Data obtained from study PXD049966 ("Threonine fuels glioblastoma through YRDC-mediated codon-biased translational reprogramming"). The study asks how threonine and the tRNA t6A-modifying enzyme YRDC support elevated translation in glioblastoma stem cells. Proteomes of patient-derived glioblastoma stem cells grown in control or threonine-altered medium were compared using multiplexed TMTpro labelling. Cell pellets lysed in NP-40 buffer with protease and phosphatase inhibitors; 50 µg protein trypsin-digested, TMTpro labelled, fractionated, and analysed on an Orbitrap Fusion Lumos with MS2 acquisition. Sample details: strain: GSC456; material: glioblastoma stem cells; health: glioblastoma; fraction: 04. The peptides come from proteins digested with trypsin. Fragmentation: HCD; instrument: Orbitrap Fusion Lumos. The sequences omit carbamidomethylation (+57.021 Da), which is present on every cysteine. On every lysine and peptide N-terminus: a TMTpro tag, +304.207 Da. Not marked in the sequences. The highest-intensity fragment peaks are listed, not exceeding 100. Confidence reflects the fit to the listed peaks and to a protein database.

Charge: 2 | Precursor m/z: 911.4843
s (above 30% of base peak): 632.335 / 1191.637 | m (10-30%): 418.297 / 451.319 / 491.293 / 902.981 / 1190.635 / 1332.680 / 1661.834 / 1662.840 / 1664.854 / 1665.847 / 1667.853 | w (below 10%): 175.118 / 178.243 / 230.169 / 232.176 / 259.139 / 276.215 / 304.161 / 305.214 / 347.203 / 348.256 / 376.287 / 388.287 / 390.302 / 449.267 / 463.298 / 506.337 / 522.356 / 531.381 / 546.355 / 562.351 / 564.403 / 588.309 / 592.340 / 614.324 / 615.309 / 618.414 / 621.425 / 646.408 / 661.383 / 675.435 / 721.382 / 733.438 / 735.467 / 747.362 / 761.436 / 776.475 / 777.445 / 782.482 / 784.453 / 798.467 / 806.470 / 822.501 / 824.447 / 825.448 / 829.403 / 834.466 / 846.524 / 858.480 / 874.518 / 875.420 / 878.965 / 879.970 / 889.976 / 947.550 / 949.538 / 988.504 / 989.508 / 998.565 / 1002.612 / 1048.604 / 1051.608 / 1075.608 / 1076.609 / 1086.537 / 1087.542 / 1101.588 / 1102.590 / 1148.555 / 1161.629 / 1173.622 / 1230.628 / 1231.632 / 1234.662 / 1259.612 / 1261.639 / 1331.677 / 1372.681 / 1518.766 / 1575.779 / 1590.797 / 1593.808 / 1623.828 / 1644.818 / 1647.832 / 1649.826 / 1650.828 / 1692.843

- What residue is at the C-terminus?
  Arginine [R].

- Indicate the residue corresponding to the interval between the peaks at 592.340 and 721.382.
  Subtraction gives 129.042, which matches the residue mass of glutamate (E) (129.043).

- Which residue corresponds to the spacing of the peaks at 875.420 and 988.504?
  It works out to 113.084, which fits leucine or isoleucine (L/I) (residue mass 113.084).

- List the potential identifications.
  WTELLQDPSTATR (99%)

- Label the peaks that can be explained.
  y1: 175.118
y2-NH3: 259.139
intact tag: 305.214
y3: 347.203
a1: 463.298
b1: 491.293
b2: 592.340
y6-H2O: 614.324
y6-NH3: 615.309
y6: 632.335
b3: 721.382
y7: 747.362
a4: 806.470
b4: 834.466
y8: 875.420
b5: 947.550
y9: 988.504
b6: 1075.608
y10: 1101.588
b7: 1190.635
y11: 1230.628
y11+i: 1231.632
y12: 1331.677
Likely co-fragmented peptide: GSLLFTAGPLEEER, charge 2, m/z 912.00; its peaks: y2 304.161, b2 449.267, b3 562.351, b4 675.435, b5 822.501, y7 829.403, b8 1051.608, y10 1148.555, y11 1261.639